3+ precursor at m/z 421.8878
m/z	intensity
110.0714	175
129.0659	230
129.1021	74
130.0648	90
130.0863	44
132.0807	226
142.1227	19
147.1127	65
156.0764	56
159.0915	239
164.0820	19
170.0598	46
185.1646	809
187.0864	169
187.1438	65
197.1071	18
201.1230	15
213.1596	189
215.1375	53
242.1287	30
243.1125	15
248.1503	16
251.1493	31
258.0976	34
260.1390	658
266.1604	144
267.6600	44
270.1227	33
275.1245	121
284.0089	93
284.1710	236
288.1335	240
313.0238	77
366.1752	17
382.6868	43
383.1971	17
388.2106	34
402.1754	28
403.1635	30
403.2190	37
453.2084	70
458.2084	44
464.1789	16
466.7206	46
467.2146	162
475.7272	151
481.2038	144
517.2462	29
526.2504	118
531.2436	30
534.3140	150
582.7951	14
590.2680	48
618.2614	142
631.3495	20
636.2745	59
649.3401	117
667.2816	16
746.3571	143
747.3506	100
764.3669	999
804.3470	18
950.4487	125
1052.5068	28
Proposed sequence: VITWN(deam)DIHHK
Assignment confidence: 99%
Competing matches: none close
Modifications: deamidation on N5 | Elemental formula: C58H86N16O16 | Intensity explained: 76% | Backbone bonds with an ion: 8 of 9 | Neutral mass: 1262.642 Da | Order taken from the database: I7-H8
Marked peaks:
764.3669: y6
185.1646: a2
260.1390: internal TW-CO
288.1335: internal TW
159.0915: immonium W
284.1710: y2
213.1596: b2
110.0714: immonium H
467.2146: y7-NH3^2
475.7272: y7^2
534.3140: y4
481.2038: internal N(deam)DIH
266.1604: y2-H2O
746.3571: y6-H2O
950.4487: y7
275.1245: internal HH
526.2504: y8^2
649.3401: y5
129.1021: y1-H2O
187.1438: internal IT-CO
147.1127: y1
215.1375: internal IT
466.7206: y7-H2O^2
267.6600: y4^2
130.0863: y1-NH3
382.6868: y6^2
403.2190: y3-H2O
388.2106: internal IHH
270.1227: internal TW-H2O
251.1493: internal IH
403.1635: internal TWN(deam)
517.2462: y8-H2O^2
366.1752: internal DIH
582.7951: y9^2

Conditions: The sample is from Homo sapiens. Fragmentation | HCD.